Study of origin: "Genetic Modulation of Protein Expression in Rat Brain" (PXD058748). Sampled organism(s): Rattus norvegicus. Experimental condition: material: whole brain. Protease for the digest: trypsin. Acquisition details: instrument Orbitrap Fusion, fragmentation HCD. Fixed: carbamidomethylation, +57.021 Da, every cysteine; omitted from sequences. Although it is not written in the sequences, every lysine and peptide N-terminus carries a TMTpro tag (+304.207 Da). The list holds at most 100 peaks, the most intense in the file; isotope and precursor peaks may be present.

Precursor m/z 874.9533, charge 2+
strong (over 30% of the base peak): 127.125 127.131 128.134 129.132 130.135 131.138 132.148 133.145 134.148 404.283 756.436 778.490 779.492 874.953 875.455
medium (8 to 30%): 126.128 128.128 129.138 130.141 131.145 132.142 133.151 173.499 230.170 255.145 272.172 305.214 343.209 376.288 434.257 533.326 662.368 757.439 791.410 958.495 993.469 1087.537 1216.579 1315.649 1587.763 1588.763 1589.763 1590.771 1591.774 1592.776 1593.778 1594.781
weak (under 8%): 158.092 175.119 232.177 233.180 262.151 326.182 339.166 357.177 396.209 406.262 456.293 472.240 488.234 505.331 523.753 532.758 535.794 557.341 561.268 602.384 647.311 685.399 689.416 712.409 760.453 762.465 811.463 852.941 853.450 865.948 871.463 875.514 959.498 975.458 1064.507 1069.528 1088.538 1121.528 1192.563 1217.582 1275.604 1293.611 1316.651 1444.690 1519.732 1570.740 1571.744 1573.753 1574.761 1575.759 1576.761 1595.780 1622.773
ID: EVEESDAGATLAPR (99%)
Calculated mass: 1747.8913 Da; Bonds covered: 13 of 13; Neutral mass: 1747.892 Da; Order taken from the database: none
Fragment annotation:
175.119 y1 +R
272.172 y2 +P
343.209 y3 +A
456.293 y4 +L
557.341 y5 +T
685.399 y7 +GA
756.436 y8 +A
871.463 y9 +D
958.495 y10 +S
1087.537 y11 +E
1216.579 y12 +E
1315.649 y13 +V
434.257 b1 +E
533.326 b2 +V
662.368 b3 +E
791.410 b4 +E
993.469 b6 +SD
1064.507 b7 +A
1121.528 b8 +G
1192.563 b9 +A
1293.611 b10 +T
158.092 y1-NH3
255.145 y2-NH3
326.182 y3-NH3
853.450 y9-H2O
1069.528 y11-H2O
975.458 b6-H2O
1275.604 b10-H2O
406.262 a1
505.331 a2
865.948 parent-H2O++
874.953 parent++
305.214 cleaved tag
126.128 tag reporter
127.125 tag reporter
127.131 tag reporter
128.128 tag reporter
128.134 tag reporter
129.132 tag reporter
129.138 tag reporter
130.135 tag reporter
130.141 tag reporter
131.138 tag reporter
131.145 tag reporter
132.142 tag reporter
132.148 tag reporter
133.145 tag reporter
133.151 tag reporter
134.148 tag reporter
757.439 y8 isotope
875.455 parent++ isotope
959.498 y10 isotope
1088.538 y11 isotope
1217.582 y12 isotope
1316.651 y13 isotope